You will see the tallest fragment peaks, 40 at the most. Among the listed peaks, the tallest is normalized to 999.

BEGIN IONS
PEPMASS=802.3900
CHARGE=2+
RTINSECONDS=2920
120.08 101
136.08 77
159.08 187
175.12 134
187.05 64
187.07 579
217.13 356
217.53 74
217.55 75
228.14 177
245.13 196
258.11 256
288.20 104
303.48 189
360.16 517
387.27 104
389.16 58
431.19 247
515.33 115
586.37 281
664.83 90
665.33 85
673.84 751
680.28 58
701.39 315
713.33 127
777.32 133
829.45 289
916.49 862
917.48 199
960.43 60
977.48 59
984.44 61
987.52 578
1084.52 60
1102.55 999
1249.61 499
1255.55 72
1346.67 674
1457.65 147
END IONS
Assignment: DAAPFDASQDAQVLR (99%)
PTMs: none | Molecular formula: C68H106N20O25 | Precursor error: +1.0 ppm | Bond coverage: 13 of 14 | Protein: Annexin B10 (AnxB10, P22465) | Order not shown by the fragments: D1-A2
Peaks accounted for:
- 120.08: F immonium
- 159.08: a2
- 175.12: y1
- 187.07: b2
- 217.13: int. PF-CO
- 228.14: int. QV
- 245.13: int. PF
- 258.11: b3
- 288.20: y2
- 360.16: int. PFD
- 387.27: y3
- 431.19: int. APFD
- 515.33: y4
- 586.37: y5
- 664.83: y12-H2O^2+
- 665.33: y12-NH3^2+
- 673.84: y12^2+
- 701.39: y6
- 829.45: y7
- 916.49: y8
- 987.52: y9
- 1102.55: y10
- 1249.61: y11
- 1346.67: y12

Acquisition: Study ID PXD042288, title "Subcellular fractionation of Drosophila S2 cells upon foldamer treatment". The sample analysed here came from Drosophila melanogaster. Sample conditions: material: cultured cells; medium: Schneider's Drosophila medium; time: 48 h. Proteolytic enzyme: trypsin. Spectra were recorded on Q Exactive HF using HCD fragmentation.